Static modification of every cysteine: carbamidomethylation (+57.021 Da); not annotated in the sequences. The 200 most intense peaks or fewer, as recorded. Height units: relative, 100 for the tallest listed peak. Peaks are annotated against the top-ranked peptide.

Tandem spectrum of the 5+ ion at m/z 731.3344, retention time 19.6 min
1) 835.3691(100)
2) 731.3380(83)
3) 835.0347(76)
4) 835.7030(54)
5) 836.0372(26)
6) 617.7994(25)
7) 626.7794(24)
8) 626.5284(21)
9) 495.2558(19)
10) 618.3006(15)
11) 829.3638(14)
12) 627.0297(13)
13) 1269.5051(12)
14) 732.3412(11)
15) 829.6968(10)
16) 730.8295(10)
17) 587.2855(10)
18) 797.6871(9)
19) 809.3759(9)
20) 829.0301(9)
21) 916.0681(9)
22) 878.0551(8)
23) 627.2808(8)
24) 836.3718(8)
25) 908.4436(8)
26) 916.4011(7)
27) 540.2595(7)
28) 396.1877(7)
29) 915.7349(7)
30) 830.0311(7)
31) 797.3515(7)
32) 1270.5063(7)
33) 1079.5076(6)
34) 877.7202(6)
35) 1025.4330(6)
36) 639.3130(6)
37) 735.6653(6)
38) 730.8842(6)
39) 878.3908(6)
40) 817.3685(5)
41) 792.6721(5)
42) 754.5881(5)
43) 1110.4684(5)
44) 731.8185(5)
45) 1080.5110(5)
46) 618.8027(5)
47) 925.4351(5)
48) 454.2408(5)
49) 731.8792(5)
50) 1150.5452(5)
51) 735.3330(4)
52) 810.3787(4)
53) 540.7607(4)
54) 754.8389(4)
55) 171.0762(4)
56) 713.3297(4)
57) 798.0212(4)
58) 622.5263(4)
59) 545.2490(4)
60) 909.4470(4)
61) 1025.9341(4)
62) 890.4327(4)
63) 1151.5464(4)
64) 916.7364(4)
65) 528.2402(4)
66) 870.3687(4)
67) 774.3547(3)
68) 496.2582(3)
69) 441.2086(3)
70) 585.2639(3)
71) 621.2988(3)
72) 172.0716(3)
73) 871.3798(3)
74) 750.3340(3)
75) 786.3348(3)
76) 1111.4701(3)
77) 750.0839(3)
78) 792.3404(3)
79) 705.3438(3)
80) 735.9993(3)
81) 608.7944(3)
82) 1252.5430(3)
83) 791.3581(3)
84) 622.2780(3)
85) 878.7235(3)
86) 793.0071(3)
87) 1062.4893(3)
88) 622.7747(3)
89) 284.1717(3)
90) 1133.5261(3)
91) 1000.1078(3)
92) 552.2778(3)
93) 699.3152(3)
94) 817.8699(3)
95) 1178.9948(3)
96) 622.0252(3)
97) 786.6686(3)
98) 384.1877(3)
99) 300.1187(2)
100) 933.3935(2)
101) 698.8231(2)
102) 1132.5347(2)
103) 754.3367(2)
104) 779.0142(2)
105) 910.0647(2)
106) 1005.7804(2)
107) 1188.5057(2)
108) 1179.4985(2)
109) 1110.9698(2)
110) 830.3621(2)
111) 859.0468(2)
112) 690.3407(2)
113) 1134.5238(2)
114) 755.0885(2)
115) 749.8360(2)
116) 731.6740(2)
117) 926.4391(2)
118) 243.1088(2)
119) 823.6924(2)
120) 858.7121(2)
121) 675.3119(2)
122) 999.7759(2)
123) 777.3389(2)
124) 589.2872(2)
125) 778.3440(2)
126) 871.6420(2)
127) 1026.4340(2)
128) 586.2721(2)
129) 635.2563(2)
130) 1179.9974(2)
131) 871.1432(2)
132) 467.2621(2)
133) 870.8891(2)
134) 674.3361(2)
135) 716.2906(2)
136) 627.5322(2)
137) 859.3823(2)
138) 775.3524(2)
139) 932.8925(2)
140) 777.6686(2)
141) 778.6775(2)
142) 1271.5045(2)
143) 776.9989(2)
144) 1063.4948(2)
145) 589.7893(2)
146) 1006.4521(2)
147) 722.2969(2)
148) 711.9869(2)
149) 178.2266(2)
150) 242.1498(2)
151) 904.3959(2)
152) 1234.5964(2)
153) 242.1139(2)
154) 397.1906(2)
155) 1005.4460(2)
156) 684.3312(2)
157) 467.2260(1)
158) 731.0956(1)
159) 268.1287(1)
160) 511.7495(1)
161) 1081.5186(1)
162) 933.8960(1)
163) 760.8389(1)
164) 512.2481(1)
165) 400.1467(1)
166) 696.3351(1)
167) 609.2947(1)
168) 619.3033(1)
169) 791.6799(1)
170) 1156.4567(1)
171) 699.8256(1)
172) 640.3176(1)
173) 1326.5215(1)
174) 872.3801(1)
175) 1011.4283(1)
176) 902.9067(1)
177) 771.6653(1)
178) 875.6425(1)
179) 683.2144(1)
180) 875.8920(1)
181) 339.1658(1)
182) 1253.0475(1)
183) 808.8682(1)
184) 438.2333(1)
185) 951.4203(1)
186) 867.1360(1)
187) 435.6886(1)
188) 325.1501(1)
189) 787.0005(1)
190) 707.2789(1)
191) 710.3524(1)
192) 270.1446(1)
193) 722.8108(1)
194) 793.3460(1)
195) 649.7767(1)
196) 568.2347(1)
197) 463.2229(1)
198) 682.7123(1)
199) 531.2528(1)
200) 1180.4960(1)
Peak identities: 835.3691 (y25 3+ isotope), 835.0347 (y25 3+), 835.7030 (y25 3+ 2nd isotope), 836.0372 (y25 3+ 3rd isotope), 617.7994 (y12 2+), 495.2558 (b6), 618.3006 (y12 2+ isotope), 797.6871 (y24 3+ isotope), 809.3759 (b10), 916.0681 (y28 3+ isotope), 878.0551 (y27 3+ isotope), 627.2808 (int P(ox)GRDGQ), 908.4436 (b11), 916.4011 (y28 3+ 2nd isotope), 396.1877 (b5), 915.7349 (y28 3+), 797.3515 (y24 3+), 1079.5076 (b13), 877.7202 (y27 3+), 639.3130 (b8), 735.6653 (y22 3+ isotope), 878.3908 (y27 3+ 2nd isotope), 817.3685 (y16 2+), 1080.5110 (b13 isotope), 618.8027 (y12 2+ 2nd isotope), 454.2408 (y4), 1150.5452 (b14), 735.3330 (y22 3+), 810.3787 (b10 isotope), 171.0762 (int P(ox)G), 798.0212 (y24 3+ 2nd isotope), 545.2490 (y16 3+), 909.4470 (b11 isotope), 890.4327 (b11-H2O), 1151.5464 (b14 isotope), 916.7364 (y28 3+ 3rd isotope), 496.2582 (b6 isotope), 441.2086 (int P(ox)GVNG), 621.2988 (b8-H2O), 172.0716 (int NG), 735.9993 (y22 3+ 2nd isotope), 608.7944 (y12-H2O 2+), 791.3581 (b10-H2O), 878.7235 (y27 3+ 3rd isotope), 1062.4893 (b13-NH3), 284.1717 (y2), 1133.5261 (b14-NH3), 552.2778 (b7), 817.8699 (y16 2+ isotope), 384.1877 (int P(ox)GVN), 300.1187 (int P(ox)GE), 1132.5347 (b14-H2O), 1005.7804 (b33 3+ isotope), 859.0468 (y26 3+ isotope), 1134.5238 (b14-NH3 isotope), 243.1088 (int NGA), 858.7121 (y26 3+), 675.3119 (y13 2+), 589.2872 (y11 2+), 467.2621 (a6), 859.3823 (y26 3+ 2nd isotope), 1063.4948 (b13-NH3 isotope), 589.7893 (y11 2+ isotope), 1234.5964 (y12), 242.1139 (int QP(ox)), 397.1906 (b5 isotope), 1005.4460 (b33 3+), 268.1287 (b3), 1081.5186 (b13 2nd isotope), 760.8389 (y15 2+), 512.2481 (int P(ox)GVNGA), 400.1467 (int DGNP(ox)), 609.2947 (y12-H2O 2+ isotope), 619.3033 (y12 2+ 3rd isotope), 640.3176 (b8 isotope), 902.9067 (y18 2+), 339.1658 (int PP(ox)GA), 438.2333 (int PP(ox)GAV), 325.1501 (b4), 270.1446 (int P(ox)GV)
Best match: GPP(ox)GAVGSP(ox)GVNGAP(ox)GEAGRDGNP(ox)GNDGPP(ox)GRDGQP(ox)GHK
Confidence: tentative
Other candidates: GP(ox)PGAVGSP(ox)GVNGAP(ox)GEAGRDGNP(ox)GNDGPP(ox)GRDGQP(ox)GHK [doubtful]
The peaks do not settle the modification site.

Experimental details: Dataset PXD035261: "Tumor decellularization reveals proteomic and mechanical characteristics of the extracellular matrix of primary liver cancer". The biological source of the sample is Homo sapiens. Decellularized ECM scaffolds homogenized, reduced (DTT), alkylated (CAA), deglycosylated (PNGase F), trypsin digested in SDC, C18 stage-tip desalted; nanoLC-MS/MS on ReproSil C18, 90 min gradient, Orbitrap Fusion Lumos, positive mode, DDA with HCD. Cleavage enzyme: trypsin. Run on Orbitrap Fusion Lumos, fragmented with HCD.